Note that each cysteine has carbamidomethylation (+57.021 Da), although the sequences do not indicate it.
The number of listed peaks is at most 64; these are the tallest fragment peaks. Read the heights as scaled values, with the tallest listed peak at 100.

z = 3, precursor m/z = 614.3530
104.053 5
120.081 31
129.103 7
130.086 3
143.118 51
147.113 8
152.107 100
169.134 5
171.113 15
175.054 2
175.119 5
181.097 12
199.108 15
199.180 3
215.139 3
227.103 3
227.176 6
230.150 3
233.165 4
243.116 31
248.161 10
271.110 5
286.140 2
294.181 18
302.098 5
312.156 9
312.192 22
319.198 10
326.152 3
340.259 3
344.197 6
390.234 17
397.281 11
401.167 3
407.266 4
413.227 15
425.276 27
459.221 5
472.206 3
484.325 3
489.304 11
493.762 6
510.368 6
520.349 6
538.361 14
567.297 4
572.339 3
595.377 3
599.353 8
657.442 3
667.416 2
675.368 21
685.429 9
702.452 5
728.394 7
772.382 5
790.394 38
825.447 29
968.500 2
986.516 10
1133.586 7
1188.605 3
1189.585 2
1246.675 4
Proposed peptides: {"GIPTLLLFK(cr)N(deam)GEVAATK": "90%"}
PTMs: crotonylation on K9 and deamidation on N10; Formula: C86H141N19O25; Calculated mass: 1840.0346 Da; Precursor mass error: +1.4 ppm; Intensity explained: 53%; Bonds covered: 11 of 16; Protein: Thioredoxin 1 (trxA, P0AA27); Protein positions: 75-91; Order not fixed by the main ion series: G1-I2, P3-L6, G11-E12
Interpreted peaks:
imm(F)	120.081
y1-18	129.103
y1-17	130.086
a2	143.118
y1	147.113
b2	171.113
y2-18	230.150
y2	248.161
GEV internal	286.140
IPT-18 internal	294.181
N(deam)GE internal	302.098
IPT internal	312.192
y3	319.198
LLL internal	340.259
y4	390.234
N(deam)GEV internal	401.167
IPTL internal	425.276
FK(cr)N(deam) internal	459.221
y5	489.304
y9^2	493.762
PTLLL internal	538.361
y10^2	567.297
b6	595.377
y7	675.368
PTLLLF internal	685.429
y8-18	772.382
y8	790.394
y9-18	968.500
y9	986.516
y10	1133.586
y11	1246.675

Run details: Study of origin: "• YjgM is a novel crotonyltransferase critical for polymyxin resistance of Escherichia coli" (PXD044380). Organism(s): Escherichia coli. Conditions of this sample: material: whole-cell protein; genotype: wild type; extract: crotonyl-lysine peptide enrichment. Digestion protease: trypsin. For these measurements the instrument was Q Exactive and fragmentation was done by HCD.